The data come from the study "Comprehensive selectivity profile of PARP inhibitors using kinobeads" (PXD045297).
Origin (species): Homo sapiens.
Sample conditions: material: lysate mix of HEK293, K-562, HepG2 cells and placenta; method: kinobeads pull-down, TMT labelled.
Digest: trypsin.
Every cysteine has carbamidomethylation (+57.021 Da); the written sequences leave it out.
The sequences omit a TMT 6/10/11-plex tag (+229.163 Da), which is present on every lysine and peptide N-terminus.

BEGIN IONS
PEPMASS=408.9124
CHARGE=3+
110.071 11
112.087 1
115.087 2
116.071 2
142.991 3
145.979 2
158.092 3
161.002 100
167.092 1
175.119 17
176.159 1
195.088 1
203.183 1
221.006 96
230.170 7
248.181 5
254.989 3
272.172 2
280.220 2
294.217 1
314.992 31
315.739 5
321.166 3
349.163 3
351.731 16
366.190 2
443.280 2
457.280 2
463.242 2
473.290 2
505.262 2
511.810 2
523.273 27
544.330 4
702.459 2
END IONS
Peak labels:
175.119: y1 +R
523.273: y5
294.217: b1 2+ +K
702.459: b2 +D
351.731: b2 2+
457.280: b5 2+ +PGG
158.092: y1-NH3
349.163: internal-PGGH
110.071: immonium H
112.087: immonium R-NH3
230.170: tag ion
Putative IDs:
* KDPGGHR: 0.90
Chemical formula: C47[13C]8H91N15[15N]2O14
Calculated monoisotopic mass: 1223.7140 Da
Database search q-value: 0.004
Protein match: eIF-2-alpha kinase GCN2 (EIF2AK4, Q9P2K8)
Protein's organism: Homo sapiens
Precursor neutral mass: 1223.715 Da